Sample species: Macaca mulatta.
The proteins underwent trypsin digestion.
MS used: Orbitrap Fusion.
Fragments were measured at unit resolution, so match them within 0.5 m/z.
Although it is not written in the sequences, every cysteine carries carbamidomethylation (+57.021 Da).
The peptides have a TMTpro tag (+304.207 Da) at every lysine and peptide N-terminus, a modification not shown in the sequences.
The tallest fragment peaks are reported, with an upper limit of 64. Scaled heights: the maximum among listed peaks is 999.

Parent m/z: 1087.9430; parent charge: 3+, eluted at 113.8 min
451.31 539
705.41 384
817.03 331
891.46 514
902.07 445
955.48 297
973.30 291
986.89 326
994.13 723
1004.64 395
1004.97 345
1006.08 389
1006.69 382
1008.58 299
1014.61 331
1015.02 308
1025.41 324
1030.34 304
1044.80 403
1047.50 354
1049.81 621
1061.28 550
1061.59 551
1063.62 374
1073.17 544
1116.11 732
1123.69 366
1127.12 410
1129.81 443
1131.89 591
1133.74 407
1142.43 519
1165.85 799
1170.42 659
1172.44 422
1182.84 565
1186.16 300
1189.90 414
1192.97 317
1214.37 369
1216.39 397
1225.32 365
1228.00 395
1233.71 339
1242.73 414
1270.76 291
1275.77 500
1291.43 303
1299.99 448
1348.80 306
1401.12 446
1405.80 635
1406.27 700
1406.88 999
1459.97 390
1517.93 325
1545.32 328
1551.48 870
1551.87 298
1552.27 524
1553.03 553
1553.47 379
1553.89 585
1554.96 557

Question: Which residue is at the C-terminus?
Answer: The residue is lysine (K).

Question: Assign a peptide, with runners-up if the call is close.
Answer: GTELWLGVDALGLNIYEKDDK
Confidence: 0.99

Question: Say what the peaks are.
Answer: 451.31 y1; 1242.73 y5; 1405.80 y6; 902.07 y10++; 994.13 y12++; 1129.81 y15++; 1186.16 y16++; 705.41 b4; 891.46 b5; 1004.64 b6; 1061.59 b7; 1275.77 b9; 1291.43 b18++; 1348.80 b19++; 1406.27 b20++